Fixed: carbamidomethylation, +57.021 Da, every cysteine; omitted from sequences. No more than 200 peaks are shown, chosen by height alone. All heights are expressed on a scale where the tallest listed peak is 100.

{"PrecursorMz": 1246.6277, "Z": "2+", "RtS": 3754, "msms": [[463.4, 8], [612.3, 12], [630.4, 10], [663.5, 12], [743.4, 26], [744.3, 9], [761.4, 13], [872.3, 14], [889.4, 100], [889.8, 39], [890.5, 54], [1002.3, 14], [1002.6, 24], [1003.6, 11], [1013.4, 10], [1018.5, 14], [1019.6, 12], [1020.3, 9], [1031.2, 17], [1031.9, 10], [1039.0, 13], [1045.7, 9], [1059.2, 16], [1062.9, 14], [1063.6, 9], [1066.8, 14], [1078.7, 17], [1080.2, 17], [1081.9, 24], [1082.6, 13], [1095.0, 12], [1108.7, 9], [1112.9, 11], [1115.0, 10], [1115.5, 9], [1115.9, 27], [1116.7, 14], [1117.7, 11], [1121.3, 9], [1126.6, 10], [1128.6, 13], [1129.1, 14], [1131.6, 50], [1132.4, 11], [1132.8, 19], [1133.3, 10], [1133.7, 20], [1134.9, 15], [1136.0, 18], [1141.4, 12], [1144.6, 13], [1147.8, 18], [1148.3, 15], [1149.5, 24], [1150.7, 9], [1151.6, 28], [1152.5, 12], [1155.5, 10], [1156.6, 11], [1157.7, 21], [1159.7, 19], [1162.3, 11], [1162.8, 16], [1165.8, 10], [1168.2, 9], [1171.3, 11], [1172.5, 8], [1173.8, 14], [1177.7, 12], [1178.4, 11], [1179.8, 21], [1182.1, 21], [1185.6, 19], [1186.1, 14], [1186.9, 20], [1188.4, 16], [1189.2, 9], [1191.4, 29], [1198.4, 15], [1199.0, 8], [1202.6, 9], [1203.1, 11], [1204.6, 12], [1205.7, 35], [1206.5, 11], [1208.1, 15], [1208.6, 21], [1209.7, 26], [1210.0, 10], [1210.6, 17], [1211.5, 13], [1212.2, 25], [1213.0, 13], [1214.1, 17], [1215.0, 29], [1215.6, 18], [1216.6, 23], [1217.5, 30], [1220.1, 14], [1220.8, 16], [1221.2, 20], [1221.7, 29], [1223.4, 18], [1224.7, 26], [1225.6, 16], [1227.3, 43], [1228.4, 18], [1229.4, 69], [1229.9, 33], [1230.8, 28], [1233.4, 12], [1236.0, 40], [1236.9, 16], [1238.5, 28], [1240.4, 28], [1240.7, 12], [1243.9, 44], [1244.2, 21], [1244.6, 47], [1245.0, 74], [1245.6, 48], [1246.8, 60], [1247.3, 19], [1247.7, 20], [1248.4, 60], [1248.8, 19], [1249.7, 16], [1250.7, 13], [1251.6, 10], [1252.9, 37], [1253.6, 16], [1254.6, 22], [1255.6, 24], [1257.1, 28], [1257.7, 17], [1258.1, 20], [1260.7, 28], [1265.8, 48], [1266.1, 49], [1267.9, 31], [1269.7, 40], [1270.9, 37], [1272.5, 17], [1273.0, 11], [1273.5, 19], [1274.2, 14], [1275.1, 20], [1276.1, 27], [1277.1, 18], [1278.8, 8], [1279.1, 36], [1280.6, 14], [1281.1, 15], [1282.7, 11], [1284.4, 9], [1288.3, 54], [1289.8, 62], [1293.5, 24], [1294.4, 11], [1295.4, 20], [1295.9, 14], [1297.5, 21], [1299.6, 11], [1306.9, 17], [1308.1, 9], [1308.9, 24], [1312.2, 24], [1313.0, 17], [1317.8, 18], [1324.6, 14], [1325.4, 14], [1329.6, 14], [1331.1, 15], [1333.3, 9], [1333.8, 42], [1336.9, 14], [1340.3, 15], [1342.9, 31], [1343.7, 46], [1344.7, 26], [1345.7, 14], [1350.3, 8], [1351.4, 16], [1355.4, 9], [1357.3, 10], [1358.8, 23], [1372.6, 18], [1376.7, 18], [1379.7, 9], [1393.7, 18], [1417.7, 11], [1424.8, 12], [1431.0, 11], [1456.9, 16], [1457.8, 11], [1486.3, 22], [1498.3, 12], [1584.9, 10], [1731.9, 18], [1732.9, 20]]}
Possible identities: {"ETGDSTGIFQIVIEIPESLSNDK": 0.90}
Modified residues: none
Elemental formula: C108H174N26O41
Backbone bonds with an ion: 9 of 22
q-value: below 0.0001
Source protein: Uncharacterized protein (Nmar_1547, A9A4Y9)
Peaks accounted for: [(663.5, "y6"), (889.4, "y8"), (1002.6, "y9"), (1131.6, "y10"), (1244.6, "y11"), (1343.7, "y12"), (1456.9, "y13"), (1584.9, "y14"), (1731.9, "y15"), (761.4, "b8"), (1149.5, "b11"), (743.4, "b8-H2O"), (1018.5, "b10-H2O"), (744.3, "b8-H2O iso1"), (1003.6, "y9 iso1"), (1457.8, "y13 iso1"), (1732.9, "y15 iso1")]

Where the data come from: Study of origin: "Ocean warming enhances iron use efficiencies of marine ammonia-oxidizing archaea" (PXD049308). Taxonomy: Nitrosopumilus maritimus SCM1. Recorded for this sample: strain: SCM1; material: whole cells; medium: trace metal clean medium with 1 mM ammonia. The peptides result from digestion with trypsin. Note that the instrument was Orbitrap Fusion. Fragment tolerance: 0.5 m/z.